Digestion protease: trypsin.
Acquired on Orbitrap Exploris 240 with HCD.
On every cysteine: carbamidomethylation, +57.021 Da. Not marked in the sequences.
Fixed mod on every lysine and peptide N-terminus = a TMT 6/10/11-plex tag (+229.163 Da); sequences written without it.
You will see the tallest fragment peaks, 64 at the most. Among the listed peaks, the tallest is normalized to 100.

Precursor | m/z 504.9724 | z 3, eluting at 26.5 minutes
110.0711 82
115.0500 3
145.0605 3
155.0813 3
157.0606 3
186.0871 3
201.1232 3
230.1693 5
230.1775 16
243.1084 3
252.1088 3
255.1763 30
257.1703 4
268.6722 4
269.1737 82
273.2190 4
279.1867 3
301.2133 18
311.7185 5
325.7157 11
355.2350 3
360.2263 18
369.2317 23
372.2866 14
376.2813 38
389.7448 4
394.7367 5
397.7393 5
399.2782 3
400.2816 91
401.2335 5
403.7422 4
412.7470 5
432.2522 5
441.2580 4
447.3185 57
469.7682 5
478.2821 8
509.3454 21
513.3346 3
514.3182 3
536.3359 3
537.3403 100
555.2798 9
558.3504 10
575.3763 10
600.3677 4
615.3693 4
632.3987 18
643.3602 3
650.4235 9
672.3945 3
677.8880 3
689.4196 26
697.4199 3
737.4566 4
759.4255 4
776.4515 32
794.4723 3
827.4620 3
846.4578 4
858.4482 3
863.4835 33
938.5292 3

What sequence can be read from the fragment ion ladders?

The precursor sits at m/z 504.9724 with charge 3+, so the neutral mass is 1511.895 Da.

Beginning at water plus a proton (19.018), read the y ions from the C-terminus:
y1 376.2813: +357.2635 = K(+229.16)
y2 447.3185: +71.0372 = A
y3 575.3763: +128.0578 = Q
y4 632.3987: +57.0224 = G
y5 689.4196: +57.0209 = G
y6 776.4515: +87.0319 = S
y7 863.4835: +87.0320 = S
What is left from the last y ion to MH+: 649.42 = unidentified residues

b ladder, starting at 1.007 for a proton, read from the N-terminus:
b1 301.2133: +300.2060 = A with the terminal +229.16
b2 400.2816: +99.0683 = V
b3 537.3403: +137.0587 = H
b4 650.4235: +113.0832 = L/I
b5 737.4566: +87.0331 = S
b? 938.5292: +201.0726 = a gap consistent with N + S
Mass difference, last b ion to MH+ minus H2O: 556.36 = unidentified residues

Match = AVHLSSGGQAK, mass (calc.) = 1511.883 Da. Telling L from I takes more than these masses.

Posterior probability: 90%
Peak annotations:
537.3403 → b3
400.2816 → b2
269.1737 → b3(2+)
110.0711 → imm. H
447.3185 → y2
376.2813 → y1
863.4835 → y7
776.4515 → y6
689.4196 → y5
369.2317 → b5(2+)
509.3454 → a3
301.2133 → b1
632.3987 → y4
360.2263 → b5-H2O(2+)
372.2866 → a2
325.7157 → b4(2+)
575.3763 → y3
558.3504 → y3-NH3
650.4235 → b4
432.2522 → b7-H2O(2+)
412.7470 → b6(2+)
469.7682 → b8(2+)
615.3693 → y4-NH3
759.4255 → y6-NH3
441.2580 → b7(2+)
846.4578 → y7-NH3
273.2190 → a1
737.4566 → b5
403.7422 → b6-H2O(2+)
938.5292 → b8
201.1232 → internal-LS
672.3945 → y5-NH3
115.0500 → internal-GG
145.0605 → internal-SG
186.0871 → internal-GQ
243.1084 → internal-GGQ